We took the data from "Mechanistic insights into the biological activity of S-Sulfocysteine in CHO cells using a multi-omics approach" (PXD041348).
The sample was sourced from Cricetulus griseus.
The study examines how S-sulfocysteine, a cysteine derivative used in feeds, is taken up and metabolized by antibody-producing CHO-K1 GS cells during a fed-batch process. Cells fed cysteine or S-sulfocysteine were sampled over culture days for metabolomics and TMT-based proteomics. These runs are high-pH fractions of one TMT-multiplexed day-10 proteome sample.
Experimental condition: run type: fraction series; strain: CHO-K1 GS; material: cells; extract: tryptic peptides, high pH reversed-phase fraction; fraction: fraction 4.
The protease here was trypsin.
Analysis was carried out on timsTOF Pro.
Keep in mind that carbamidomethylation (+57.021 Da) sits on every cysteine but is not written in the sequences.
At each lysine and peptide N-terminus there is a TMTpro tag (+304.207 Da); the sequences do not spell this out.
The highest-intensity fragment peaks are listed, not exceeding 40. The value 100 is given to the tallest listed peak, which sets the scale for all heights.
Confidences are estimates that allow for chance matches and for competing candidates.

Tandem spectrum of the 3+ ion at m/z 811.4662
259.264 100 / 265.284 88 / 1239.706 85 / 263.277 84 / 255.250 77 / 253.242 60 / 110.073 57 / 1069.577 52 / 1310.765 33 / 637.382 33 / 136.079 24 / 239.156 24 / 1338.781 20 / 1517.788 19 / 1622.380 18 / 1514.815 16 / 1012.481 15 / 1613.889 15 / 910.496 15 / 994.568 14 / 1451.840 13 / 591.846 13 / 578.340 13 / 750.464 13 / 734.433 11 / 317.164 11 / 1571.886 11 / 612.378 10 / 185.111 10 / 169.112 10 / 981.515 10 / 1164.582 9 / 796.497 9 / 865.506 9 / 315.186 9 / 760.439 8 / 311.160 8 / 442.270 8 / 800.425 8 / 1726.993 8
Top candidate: VAHALSEGLGVIACIGEK (0.99)
Calculated mass: 2431.3754 Da | Bonds covered: 11 of 17 | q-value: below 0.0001 | Neutral mass: 2431.377 Da
Assigned peaks: 637.382 is y3+ | 750.464 is y4+ | 910.496 is y5+ | 612.378 is b3+ | 796.497 is b5+ | 442.270 is b6++ | 1069.577 is b8+ | 591.846 is b9++ | 1239.706 is b10+ | 1338.781 is b11+ | 1451.840 is b12+ | 865.506 is b6-H2O+ | 994.568 is b7-H2O+ | 1310.765 is a11+ | 110.073 is immonium H